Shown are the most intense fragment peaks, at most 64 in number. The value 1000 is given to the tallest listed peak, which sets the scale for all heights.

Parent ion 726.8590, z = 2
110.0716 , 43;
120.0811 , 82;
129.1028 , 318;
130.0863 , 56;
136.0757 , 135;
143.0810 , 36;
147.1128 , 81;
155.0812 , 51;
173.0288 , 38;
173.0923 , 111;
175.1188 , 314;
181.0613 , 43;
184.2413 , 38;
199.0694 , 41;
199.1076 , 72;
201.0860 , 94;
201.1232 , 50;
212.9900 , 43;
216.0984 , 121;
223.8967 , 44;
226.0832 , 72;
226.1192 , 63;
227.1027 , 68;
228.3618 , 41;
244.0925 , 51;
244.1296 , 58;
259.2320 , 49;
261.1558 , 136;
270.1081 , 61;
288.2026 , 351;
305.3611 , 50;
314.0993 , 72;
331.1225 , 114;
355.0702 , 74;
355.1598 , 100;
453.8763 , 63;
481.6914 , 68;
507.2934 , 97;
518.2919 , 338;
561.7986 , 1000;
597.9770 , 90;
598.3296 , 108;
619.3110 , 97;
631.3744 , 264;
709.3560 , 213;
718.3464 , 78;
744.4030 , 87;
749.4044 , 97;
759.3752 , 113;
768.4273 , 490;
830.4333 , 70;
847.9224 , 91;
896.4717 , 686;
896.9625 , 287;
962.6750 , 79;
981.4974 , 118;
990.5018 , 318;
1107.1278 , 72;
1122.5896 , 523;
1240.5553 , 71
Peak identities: y9++ (561.80) | y9 (1122.59) | y2 (288.20) | y4 (518.29) | y1 (175.12) | y5 (631.37) | b2 (216.10) | b3 (331.12) | internal PEQ (355.16) | y10++ (619.31) | prec-NH3++ (718.35) | b3-NH3 (314.10) | internal PE-CO (199.11) | internal PE (227.10) | internal QD (244.09) | Imm-H (110.07) | b2-NH3 (199.07)
Best hit: SQDPEQHLTELR [99%]
PTMs: none; Calculated mass: 1451.7005 Da; Mass error: +2.0 ppm; Bond coverage: 6 of 11; Species: Homo sapiens; Neutral mass: 1451.703 Da

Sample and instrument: organism=Homo sapiens. Ions fragmented via HCD.